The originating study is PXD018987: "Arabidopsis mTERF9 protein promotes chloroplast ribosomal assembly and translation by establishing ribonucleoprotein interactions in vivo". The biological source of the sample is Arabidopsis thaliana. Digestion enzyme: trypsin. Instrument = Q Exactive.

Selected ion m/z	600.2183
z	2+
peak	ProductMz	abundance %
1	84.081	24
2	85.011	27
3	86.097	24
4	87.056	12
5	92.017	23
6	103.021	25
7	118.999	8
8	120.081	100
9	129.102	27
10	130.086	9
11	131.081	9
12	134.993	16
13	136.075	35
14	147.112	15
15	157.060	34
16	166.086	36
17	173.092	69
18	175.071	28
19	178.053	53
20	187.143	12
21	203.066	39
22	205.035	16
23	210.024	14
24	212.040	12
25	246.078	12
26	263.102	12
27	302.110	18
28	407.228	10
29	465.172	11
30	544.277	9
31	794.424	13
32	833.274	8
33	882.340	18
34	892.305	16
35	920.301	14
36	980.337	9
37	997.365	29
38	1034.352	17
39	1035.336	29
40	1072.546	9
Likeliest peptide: none found